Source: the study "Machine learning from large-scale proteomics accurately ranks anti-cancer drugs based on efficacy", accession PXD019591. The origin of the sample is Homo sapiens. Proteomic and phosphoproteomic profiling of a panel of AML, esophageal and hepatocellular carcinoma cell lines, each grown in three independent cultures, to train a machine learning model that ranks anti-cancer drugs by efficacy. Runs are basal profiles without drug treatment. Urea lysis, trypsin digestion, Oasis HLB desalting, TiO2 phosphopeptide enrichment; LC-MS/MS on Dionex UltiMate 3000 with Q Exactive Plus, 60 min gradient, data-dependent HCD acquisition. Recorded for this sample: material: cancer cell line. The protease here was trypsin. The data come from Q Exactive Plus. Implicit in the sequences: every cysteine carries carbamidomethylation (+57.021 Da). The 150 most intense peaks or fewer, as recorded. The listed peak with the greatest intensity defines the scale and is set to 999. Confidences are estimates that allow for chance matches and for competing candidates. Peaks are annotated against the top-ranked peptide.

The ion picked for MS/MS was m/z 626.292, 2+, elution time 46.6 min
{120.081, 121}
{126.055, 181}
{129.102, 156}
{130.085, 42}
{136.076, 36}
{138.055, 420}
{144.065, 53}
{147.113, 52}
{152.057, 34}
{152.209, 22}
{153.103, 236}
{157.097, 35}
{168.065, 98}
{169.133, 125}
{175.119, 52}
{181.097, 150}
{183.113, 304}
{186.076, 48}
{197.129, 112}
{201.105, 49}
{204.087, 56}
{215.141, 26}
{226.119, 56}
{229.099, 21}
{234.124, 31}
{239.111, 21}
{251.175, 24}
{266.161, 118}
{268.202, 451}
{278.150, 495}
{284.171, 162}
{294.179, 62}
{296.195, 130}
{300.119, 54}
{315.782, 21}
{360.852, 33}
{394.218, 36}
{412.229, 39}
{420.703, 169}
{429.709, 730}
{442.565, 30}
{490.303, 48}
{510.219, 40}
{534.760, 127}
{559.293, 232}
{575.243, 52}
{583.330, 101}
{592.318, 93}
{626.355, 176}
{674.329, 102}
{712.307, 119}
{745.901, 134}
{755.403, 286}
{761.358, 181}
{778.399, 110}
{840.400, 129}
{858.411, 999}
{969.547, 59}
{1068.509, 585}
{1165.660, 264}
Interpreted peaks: y1 +K 147.113, y2 +H 284.171, y3 +Q 412.229, y4 +F 559.293, y5 +D 674.329, y6 +S 761.358, y7 +P 858.411, y7 2+ 429.709, y1-H2O 129.102, y1-NH3 130.085, y2-H2O 266.161, y3-H2O 394.218, y7-H2O 840.400, y7-H2O 2+ 420.703, b2-H3PO4 183.113, b3-H3PO4 296.195, int. PSD 300.119, int. PSDFQ 575.243, int. PSDFQH 712.307, Imm-F 120.081
Top candidate: IS[Phospho]LPSDFQHK [0.99]
PTMs: phosphorylation on S2 | Molecular formula: C53H83N14O19P | Theoretical neutral mass: 1250.5697 Da | Share of listed intensity explained: 44% | Backbone bonds with an ion: 7 of 9 | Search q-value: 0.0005 | Neutral mass: 1250.569 Da | Stretches of unproven order: I1-L3